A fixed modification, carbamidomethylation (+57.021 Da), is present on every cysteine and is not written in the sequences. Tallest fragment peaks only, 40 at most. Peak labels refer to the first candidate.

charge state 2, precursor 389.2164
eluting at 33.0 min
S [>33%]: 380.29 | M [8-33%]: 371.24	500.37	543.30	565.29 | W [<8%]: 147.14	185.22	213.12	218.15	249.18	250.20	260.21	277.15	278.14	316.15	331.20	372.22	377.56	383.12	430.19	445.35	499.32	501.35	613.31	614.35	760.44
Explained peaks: y1+ +K = 147.14, y2+ +A = 218.15, y3+ +L = 331.20, y4+ +N = 445.35, b4-NH3+ = 430.19, b5-NH3+ = 543.30, precursor-H2O++ = 380.29
Proposed peptide: QGFNLAK
Reliability: 98%
PTMs: none
Monoisotopic mass: 776.4181 Da
Precursor error: +0.2 ppm
Explained intensity: 62%
From protein: Surfactin synthase subunit 2 (srfAB, Q04747)
Location: 114-120
Measured neutral mass: 776.418 Da

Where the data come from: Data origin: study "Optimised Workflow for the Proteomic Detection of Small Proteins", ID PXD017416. Organism of origin: Bacillus subtilis subsp. subtilis str. 168. Sample conditions: strain: 168 trp+; material: cells; extract: trypsin digest; method: LTQ Orbitrap Elite, CID. The enzyme used for digestion was trypsin. The spectra were recorded with CID fragmentation. Fragment masses are of low resolution, good to about 0.5 m/z.